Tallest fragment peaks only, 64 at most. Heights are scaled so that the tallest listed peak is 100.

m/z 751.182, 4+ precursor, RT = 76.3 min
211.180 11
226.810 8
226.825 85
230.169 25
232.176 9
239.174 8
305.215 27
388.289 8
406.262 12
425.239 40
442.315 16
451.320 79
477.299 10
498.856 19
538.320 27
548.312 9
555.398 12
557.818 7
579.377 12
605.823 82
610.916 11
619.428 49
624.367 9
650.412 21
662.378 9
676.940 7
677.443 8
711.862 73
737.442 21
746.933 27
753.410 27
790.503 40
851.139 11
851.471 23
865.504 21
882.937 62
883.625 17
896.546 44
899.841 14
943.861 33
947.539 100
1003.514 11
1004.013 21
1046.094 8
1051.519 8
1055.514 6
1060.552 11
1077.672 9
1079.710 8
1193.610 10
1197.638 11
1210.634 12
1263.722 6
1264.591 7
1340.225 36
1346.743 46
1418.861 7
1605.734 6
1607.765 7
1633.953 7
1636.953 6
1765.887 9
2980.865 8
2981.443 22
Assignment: (+304.21)-TAFEVSRDPDNLDQLLK(+304.21)K(+304.21)
Reliability: firm
Backbone bonds with an ion: 13 of 17 | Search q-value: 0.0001 | Observed mass: 3000.699 Da | Order taken from the database: V5-R7, P9-D10, N11-L12
Identified fragments: 305.215 -> whole tag, 406.262 -> b1, 442.315 -> y2++, 451.320 -> y1, 477.299 -> b2, 498.856 -> y3++, 548.312 -> b7++, 555.398 -> y4++, 605.823 -> b8++, 610.916 -> y5-NH3++, 619.428 -> y5++, 624.367 -> b3, 676.940 -> y6++, 677.443 -> y6++ isotope, 711.862 -> b10++, 746.933 -> prec-NH3++++, 753.410 -> b4, 790.503 -> y8++, 851.139 -> b17+++, 851.471 -> b17+++ isotope, 882.937 -> b13++, 883.625 -> y2, 896.546 -> y10++, 1003.514 -> b15++, 1004.013 -> b15++ isotope, 1193.610 -> b8-NH3, 1210.634 -> b8

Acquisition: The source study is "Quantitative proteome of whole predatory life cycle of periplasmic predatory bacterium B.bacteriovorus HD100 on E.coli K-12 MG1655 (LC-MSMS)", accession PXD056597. The sample material stems from Bdellovibrio bacteriovorus HD100. Experimental condition: strain: HD100 and K-12 MG1655; material: cell pellet; genotype: wild type; medium: Ca/HEPES buffer. Peptides were generated by digestion with trypsin. Analysis was carried out on Orbitrap Fusion Lumos.